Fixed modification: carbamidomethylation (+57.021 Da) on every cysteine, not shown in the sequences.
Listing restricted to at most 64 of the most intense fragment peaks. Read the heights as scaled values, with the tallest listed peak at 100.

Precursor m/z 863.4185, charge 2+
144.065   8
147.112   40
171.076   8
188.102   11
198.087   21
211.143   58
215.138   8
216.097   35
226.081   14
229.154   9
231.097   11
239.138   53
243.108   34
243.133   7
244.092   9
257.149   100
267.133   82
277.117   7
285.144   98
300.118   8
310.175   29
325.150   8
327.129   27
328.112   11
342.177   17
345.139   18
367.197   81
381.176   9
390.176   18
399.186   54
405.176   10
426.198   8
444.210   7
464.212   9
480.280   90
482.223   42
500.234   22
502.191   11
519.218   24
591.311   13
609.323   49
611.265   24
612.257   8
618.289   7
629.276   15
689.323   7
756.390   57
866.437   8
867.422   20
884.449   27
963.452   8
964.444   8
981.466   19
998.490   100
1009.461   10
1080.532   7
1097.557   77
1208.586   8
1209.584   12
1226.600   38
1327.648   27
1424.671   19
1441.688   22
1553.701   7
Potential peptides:
1) [Acetyl]-LENTEVNQFELGYK - leaning
Peak labels:
144.065   8 ?
147.112   40 y1
171.076   8 ?
188.102   11 int(NT-CO)
198.087   21 int(NT-H2O)
211.143   58 ?
215.138   8 int(EL-CO)
216.097   35 int(NT)
226.081   14 int(EN-H2O)
229.154   9 ?
231.097   11 int(TE)
239.138   53 ?
243.108   34 int(NQ)
243.133   7 int(EL)
244.092   9 int(EN)
257.149   100 a2
267.133   82 b2-H2O
277.117   7 int(FE)
285.144   98 b2
300.118   8 ?
310.175   29 y2
325.150   8 ?
327.129   27 int(ENT-H2O)
328.112   11 ?
342.177   17 int(VNQ)
345.139   18 int(ENT)
367.197   81 y3
381.176   9 b3-H2O
390.176   18 int(NQF)
399.186   54 b3
405.176   10 int(QFE)
426.198   8 ?
444.210   7 int(NTEV)
464.212   9 ?
480.280   90 y4
482.223   42 b4-H2O
500.234   22 b4
502.191   11 ?
519.218   24 int(NQFE)
591.311   13 y5-H2O
609.323   49 y5
611.265   24 b5-H2O
612.257   8 ?
618.289   7 ?
629.276   15 b5
689.323   7 ?
756.390   57 y6
866.437   8 y7-H2O
867.422   20 y7-NH3
884.449   27 y7
963.452   8 ?
964.444   8 ?
981.466   19 y8-NH3
998.490   100 y8
1009.461   10 ?
1080.532   7 y9-NH3
1097.557   77 y9
1208.586   8 y10-H2O
1209.584   12 y10-NH3
1226.600   38 y10
1327.648   27 y11
1424.671   19 y12-NH3
1441.688   22 y12
1553.701   7 y13-NH3

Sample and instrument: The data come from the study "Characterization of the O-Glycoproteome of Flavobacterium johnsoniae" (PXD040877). Material from Flavobacterium johnsoniae UW101 was analysed. Experimental condition: strain: UW101; extract: SDS-PAGE gel bands, trypsin digest. The protease here was trypsin. The measurements were made on Orbitrap Fusion Lumos.